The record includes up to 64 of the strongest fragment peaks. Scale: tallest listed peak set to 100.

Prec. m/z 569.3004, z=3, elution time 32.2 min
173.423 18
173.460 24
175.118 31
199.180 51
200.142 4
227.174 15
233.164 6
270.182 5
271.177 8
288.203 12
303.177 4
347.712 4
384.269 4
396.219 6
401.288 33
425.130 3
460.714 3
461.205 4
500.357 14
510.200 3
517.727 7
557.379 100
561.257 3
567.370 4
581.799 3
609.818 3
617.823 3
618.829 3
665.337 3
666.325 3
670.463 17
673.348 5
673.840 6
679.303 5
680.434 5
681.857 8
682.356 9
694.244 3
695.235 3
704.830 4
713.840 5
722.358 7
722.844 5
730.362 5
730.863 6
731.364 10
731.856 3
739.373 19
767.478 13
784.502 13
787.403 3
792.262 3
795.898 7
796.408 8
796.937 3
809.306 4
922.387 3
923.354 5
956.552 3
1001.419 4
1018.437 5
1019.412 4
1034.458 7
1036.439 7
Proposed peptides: {"LLDQGQAGDNIGVLLR + an aluminium ion in place of three protons (+23.958 Da) (site open)": "strong, 90%"}
Species: Fusobacterium nucleatum | Observed mass: 1704.879 Da
Peak assignments:
557.38: y5
199.18: a2
401.29: y3
175.12: y1
670.46: y6
227.17: b2
500.36: y4
767.48: y7-NH3
784.50: y7
288.20: y2
731.36: y14-H2O++
271.18: y2-NH3
1036.44: b10
270.18: internal IGV
679.30: b6
1019.41: b10-NH3
731.86: y14-NH3++
922.39: b9
956.55: y9

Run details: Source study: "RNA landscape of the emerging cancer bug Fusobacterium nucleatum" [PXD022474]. Species: Fusobacterium nucleatum subsp. nucleatum ATCC 23726. Proteins alkylated, acetone precipitated and trypsin digested; peptides desalted and analysed by nano LC-MS/MS on an Orbitrap Fusion with PicoView ion source. Experimental condition: strain: ATCC 23726. Peptides were produced with trypsin as the protease. Fragmentation by HCD; spectra measured on Orbitrap Fusion.